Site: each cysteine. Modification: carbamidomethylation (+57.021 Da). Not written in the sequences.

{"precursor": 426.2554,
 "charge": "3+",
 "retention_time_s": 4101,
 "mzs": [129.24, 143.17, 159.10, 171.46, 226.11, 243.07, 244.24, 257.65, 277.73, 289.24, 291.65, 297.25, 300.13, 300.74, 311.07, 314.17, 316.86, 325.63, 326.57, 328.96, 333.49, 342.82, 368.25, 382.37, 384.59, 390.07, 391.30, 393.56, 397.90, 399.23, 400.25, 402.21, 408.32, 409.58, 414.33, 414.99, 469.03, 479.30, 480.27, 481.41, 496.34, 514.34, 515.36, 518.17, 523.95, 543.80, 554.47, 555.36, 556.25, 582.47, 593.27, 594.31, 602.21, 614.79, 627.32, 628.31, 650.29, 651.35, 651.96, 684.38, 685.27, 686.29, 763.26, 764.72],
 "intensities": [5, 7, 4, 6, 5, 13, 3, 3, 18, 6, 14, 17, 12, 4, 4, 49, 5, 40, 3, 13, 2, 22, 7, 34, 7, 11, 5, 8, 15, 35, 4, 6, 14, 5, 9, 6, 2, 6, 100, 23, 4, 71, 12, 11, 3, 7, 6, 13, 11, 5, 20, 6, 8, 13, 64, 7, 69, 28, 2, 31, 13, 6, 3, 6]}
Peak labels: 159.10 [imm. W]; 243.07 [b2]; 257.65 [b5 2+]; 297.25 [y4 2+]; 314.17 [b6 2+]; 325.63 [y5 2+]; 342.82 [b7 2+]; 382.37 [y6 2+]; 399.23 [b8 2+]; 480.27 [y3]; 481.41 [y3 M+1]; 514.34 [b5]; 515.36 [b5 M+1]; 518.17 [y9 2+]; 593.27 [y4]; 594.31 [y4 M+1]; 627.32 [b6]; 628.31 [b6 M+1]; 650.29 [y5]; 651.35 [y5 M+1]; 684.38 [b7]; 685.27 [b7 M+1]
Interpretation: NKTGLLGIFWK
Confidence: very strong
Error: +8.2 ppm
Share of listed intensity explained: 69%
Bond coverage: 5 of 10
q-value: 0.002
Protein: Protein kish-A (TMEM167A, Q8TBQ9)
Protein positions: 35-45
Order not shown by the fragments: N1-K2, T3-L5, F9-K11

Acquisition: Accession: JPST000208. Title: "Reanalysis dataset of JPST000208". The sample comes from Homo sapiens. Conditions of this sample: material: cultured cells; health: colorectal cancer; mixed cell lines: SW480 (non-metastatic) and SW620 (metastatic). Protein cleavage by trypsin. Analysis was carried out on LTQ Orbitrap Velos. The fragment scans are low resolution (about ±0.5 m/z).